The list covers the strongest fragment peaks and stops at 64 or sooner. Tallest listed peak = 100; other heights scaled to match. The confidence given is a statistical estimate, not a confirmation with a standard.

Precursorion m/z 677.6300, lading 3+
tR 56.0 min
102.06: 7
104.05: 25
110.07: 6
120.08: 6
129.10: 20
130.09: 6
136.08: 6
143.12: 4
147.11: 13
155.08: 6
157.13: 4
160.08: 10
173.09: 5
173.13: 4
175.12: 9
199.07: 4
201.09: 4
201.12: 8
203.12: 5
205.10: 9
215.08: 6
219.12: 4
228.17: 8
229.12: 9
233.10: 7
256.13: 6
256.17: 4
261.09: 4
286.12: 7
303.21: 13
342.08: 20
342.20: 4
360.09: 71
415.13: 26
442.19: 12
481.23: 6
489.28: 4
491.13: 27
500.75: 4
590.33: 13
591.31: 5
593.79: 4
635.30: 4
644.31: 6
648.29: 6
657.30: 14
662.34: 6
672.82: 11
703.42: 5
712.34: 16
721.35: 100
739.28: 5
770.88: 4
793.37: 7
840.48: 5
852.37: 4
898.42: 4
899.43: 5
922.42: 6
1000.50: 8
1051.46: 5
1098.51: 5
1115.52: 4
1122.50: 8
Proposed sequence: C[+39.9949]SEMVPGTADC[+57.0215]HITADRK
Confidence: favoured
What each peak is: 102.06 is immonium E, 104.05 is immonium M, 110.07 is immonium H, 129.10 is y1-H2O, 130.09 is y1-NH3, 147.11 is y1, 155.08 is int PG, 173.09 is int TA, 233.10 is int EM-CO, 256.13 is int PGT, 261.09 is int EM, 303.21 is y2, 342.08 is b3-H2O, 360.09 is b3, 442.19 is int PGTAD, 489.28 is y4, 491.13 is b4, 500.75 is y8++, 590.33 is y5, 593.79 is y10++, 635.30 is y11-H2O++, 644.31 is y11++, 672.82 is y12++, 712.34 is y13-H2O++, 721.35 is y13++, 770.88 is y14++, 840.48 is y7, 1000.50 is y8, 1115.52 is y9

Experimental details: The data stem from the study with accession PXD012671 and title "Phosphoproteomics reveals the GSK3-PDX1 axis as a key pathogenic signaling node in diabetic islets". Organisms in this study: Homo sapiens and Mus musculus. The study maps proteome and phosphoproteome remodeling in pancreatic islets of obese diabetic mice versus controls and in human islets chronically exposed to high glucose, to identify signaling nodes such as GSK3-PDX1 that control insulin secretion. Only one human islet run is present here. Sample details: material: pancreatic islets. Proteolysis: trypsin. For these measurements the instrument was Q Exactive and fragmentation was done by HCD.